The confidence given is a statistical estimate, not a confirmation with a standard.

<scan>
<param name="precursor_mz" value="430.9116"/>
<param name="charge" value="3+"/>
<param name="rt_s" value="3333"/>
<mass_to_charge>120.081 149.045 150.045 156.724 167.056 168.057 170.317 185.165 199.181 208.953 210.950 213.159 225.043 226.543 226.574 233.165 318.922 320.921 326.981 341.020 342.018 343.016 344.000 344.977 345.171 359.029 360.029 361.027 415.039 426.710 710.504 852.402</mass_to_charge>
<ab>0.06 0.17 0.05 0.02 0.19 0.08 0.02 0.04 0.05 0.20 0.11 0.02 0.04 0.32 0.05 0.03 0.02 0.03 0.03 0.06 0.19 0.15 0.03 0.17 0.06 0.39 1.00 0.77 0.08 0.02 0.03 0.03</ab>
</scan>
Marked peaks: y5^2 (345.171), y6 (852.402), y6^2 (426.710), b2 (213.159), a2 (185.165), imm. F (120.081)
Proposed peptide: LVLIYHEFTR
Match probability: 90%
Modifications: none
Formula: C62H95N15O15
Monoisotopic mass: 1289.7132 Da
Precursor error: -0.2 ppm
Cleavages seen: 3 of 9

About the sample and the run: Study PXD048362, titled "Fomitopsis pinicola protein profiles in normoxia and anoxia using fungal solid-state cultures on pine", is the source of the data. This one is from Fomitopsis pinicola. The sample was digested using trypsin. These spectra were measured on Orbitrap Exploris 480.